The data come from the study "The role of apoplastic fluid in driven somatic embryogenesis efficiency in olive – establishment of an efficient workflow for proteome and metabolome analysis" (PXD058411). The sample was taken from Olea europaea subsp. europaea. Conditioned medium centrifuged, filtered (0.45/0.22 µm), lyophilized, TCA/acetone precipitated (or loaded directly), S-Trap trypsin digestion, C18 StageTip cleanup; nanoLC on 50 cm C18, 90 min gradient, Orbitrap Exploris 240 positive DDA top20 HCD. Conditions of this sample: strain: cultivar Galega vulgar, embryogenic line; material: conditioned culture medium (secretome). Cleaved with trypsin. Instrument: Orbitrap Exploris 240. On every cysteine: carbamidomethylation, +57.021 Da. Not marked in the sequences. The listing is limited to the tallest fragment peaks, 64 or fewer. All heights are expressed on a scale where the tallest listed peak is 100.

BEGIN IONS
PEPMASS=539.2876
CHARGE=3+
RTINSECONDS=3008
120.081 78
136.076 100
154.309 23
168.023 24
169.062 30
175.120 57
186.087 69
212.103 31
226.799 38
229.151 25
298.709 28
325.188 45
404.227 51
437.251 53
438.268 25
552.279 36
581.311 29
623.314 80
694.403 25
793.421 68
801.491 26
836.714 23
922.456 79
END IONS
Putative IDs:
1) GQAPGGLIEGIADYVR (confidence 0.99)
Modifications: none
Formula: C71H114N20O23
Calculated monoisotopic mass: 1614.8366 Da
Precursor mass error: +2.7 ppm
Cleavages seen: 7 of 15
Specificity: one end was not made by the enzyme
Order not shown by the fragments: G1-Q2, A3-I8, G10-I11, Y14-V15
Ions assigned:
175.120: y1
437.251: y3
552.279: y4
623.314: y5
793.421: y7
922.456: y8
186.087: b2
169.062: b2-NH3
212.103: int. PGG
325.188: int. PGGL
438.268: int. PGGLI
136.076: imm. Y